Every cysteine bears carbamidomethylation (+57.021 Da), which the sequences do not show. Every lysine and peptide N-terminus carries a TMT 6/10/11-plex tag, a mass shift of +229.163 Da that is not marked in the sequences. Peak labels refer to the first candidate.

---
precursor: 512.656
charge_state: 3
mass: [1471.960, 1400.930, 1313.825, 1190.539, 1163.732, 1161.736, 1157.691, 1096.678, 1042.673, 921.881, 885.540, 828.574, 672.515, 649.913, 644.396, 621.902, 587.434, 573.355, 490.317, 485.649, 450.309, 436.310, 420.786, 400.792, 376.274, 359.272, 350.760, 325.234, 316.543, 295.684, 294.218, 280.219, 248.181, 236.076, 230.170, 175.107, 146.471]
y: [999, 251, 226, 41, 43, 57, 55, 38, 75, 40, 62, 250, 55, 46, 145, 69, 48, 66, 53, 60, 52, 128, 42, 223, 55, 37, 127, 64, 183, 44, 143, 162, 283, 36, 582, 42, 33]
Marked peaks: y1 = 376.274; y2 = 490.317; b1 = 587.434; b1^2+ = 294.218; b2^2+ = 350.760; b3 = 828.574; b4^2+ = 450.309; y3-CH4SO = 573.355; y4-CH4SO = 644.396; y6-CH4SO = 885.540; a2 = 672.515; whole tag = 230.170
Putative peptide: KLQAM[Oxidation]NK - near certain, 99%
PTMs: oxidation on M5
Elemental formula: C59[13C]12H125N14[15N]3O17S
Monoisotopic mass: 1534.9474 Da
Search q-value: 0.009
Measured neutral mass: 1534.946 Da
Order not fixed by the main ion series: none

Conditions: Sample species: Homo sapiens. Sample details: material: secretome (cell culture supernatant). Cleavage enzyme: trypsin. Instrument for these spectra: Q Exactive.